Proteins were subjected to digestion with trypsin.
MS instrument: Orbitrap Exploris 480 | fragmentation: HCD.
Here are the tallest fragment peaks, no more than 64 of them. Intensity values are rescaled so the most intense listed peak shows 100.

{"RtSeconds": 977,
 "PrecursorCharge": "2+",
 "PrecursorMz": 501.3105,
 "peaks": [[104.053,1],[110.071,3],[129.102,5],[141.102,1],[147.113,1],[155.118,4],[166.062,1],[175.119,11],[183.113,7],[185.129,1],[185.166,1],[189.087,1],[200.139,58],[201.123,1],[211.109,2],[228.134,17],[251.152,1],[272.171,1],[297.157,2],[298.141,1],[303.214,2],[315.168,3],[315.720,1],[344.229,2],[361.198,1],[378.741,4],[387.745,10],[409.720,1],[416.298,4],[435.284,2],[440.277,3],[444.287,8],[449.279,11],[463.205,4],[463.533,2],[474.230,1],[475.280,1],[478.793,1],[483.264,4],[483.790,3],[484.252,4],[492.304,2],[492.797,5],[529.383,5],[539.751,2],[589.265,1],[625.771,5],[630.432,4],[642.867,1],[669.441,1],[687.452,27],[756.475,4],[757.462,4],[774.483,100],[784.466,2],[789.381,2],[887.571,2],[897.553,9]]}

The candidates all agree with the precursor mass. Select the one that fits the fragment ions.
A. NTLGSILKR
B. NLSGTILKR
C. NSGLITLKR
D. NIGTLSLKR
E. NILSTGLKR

Best fit: B
A count of matched b and y ions gives 6 for A, 14 for B, 7 for C, 8 for D and 8 for E.

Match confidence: 0.99
Explained peaks: {"y(1)": 175.12, "y(2)": 303.21, "y(3)": 416.30, "y(4)": 529.38, "y(5)": 630.43, "y(5)^2+": 315.72, "y(6)": 687.45, "y(6)^2+": 344.23, "y(7)": 774.48, "y(7)^2+": 387.75, "y(8)": 887.57, "y(8)^2+": 444.29, "b(2)": 228.13, "b(3)": 315.17, "y(6)-H2O": 669.44, "y(7)-H2O": 756.48, "y(7)-NH3": 757.46, "y(7)-H2O^2+": 378.74, "y(8)-H2O^2+": 435.28, "b(2)-NH3": 211.11, "b(3)-H2O": 297.16, "b(3)-NH3": 298.14, "a(2)": 200.14, "p-H2O^2+": 492.30, "p-NH3^2+": 492.80, "internal LS-H2O": 183.11, "internal LS": 201.12}